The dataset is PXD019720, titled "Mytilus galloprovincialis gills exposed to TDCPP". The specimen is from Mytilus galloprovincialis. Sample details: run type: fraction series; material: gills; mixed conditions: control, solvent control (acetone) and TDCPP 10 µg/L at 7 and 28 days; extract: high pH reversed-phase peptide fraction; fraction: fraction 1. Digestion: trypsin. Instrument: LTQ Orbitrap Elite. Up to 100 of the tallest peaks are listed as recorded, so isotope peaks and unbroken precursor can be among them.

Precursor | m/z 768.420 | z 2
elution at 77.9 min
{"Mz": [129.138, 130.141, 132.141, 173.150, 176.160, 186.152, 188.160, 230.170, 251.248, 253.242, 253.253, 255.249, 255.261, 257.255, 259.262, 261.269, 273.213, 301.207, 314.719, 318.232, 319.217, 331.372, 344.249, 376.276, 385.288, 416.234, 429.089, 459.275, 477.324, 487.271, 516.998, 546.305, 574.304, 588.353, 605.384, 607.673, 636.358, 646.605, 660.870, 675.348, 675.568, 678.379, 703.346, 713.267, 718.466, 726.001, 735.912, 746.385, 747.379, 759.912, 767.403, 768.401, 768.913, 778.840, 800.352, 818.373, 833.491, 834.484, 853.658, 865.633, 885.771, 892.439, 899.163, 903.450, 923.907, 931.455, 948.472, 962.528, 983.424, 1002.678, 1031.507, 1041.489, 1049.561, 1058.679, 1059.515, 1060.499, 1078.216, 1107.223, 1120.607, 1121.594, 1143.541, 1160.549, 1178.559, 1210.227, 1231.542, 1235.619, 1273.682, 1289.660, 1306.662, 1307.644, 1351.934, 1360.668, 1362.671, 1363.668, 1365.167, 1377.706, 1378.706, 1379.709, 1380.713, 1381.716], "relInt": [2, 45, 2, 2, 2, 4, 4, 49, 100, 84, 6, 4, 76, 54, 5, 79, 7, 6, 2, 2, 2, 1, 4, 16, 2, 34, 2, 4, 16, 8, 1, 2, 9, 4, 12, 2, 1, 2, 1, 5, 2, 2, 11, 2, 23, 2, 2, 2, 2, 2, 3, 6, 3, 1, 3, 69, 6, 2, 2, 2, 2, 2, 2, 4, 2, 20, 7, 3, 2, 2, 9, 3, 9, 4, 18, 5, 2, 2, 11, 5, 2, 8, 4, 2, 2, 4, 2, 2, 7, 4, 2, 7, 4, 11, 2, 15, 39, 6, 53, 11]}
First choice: [TMT6plex]-ADASEDLQTK[TMT6plex] (very strong)
PTMs: a TMT 6/10/11-plex tag on the N-terminus and a TMT 6/10/11-plex tag on K10; Molecular formula: C59[13C]8H112N14[15N]2O24; Matched intensity: 35%; Cleavages seen: 9 of 9; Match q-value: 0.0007; Protein: Sperm-associated antigen 6 (MGAL_10B072896, A0A8B6GL71); Residues: 390-399; Precursor neutral mass: 1534.825 Da
Assigned peaks:
m/z 376.276: y1 +K[TMT6plex]
m/z 477.324: y2 +T
m/z 605.384: y3 +Q
m/z 718.466: y4 +L
m/z 833.491: y5 +D
m/z 962.528: y6 +E
m/z 1049.561: y7 +S
m/z 1120.607: y8 +A
m/z 301.207: b1 +[TMT6plex]-A
m/z 416.234: b2 +D
m/z 487.271: b3 +A
m/z 574.304: b4 +S
m/z 703.346: b5 +E
m/z 818.373: b6 +D
m/z 931.455: b7 +L
m/z 1059.515: b8 +Q
m/z 588.353: y3-NH3
m/z 1143.541: b9-NH3
m/z 273.213: a1
m/z 459.275: a3
m/z 546.305: a4
m/z 675.348: a5
m/z 759.912: prec-NH3++
m/z 230.170: cleaved tag
m/z 129.138: reporter ion
m/z 130.141: reporter ion